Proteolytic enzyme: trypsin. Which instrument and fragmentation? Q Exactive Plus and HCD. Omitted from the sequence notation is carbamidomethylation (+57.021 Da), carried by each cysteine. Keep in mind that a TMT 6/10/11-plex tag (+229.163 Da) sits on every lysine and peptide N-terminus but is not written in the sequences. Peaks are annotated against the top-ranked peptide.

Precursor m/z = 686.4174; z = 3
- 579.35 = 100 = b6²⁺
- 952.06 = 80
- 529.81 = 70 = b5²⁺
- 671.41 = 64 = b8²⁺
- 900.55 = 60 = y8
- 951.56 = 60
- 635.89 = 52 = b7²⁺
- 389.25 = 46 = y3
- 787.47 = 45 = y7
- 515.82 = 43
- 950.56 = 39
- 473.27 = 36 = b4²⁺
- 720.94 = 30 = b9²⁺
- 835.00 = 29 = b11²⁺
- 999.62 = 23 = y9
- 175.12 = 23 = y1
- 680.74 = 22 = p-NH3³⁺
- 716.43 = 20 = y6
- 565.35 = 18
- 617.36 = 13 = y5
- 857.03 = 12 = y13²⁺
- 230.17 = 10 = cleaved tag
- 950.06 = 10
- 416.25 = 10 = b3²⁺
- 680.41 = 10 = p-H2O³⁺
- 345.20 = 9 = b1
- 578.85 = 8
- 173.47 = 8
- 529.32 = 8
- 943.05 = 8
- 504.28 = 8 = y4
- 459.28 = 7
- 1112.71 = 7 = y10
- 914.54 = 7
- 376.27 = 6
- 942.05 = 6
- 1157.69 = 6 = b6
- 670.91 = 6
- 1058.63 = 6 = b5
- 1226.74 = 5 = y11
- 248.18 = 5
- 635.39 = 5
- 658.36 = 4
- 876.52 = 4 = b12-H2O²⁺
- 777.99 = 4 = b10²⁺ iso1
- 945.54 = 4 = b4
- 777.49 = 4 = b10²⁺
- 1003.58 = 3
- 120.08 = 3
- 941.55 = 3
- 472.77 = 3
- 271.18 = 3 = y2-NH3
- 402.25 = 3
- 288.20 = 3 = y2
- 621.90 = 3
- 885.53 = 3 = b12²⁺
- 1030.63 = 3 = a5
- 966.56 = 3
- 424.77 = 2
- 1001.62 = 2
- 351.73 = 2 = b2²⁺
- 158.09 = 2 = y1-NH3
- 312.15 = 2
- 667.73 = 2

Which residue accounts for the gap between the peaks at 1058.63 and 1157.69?
The gap comes to 99.06. The residue that fits is valine (V), residue mass 99.07.

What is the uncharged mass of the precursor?
Result 2056.230 Da; calc: (m/z − 1.00728) × 3.

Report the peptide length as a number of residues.
A total of 14 residues.

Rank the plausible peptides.
1. DKENLVIAVLDTLR | high

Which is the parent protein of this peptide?
Putative cleavage and polyadenylation protein (CTHT_0073250, G0SHT0, Chaetomium thermophilum), residues 89 to 102.

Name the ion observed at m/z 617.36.
The peak at m/z 617.36 is y5: the last 5 residues (LDTLR), charge 1+.

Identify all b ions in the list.
b1, b2, b3, b4, b5, b6, b7, b8, b9, b10, b11 and b12.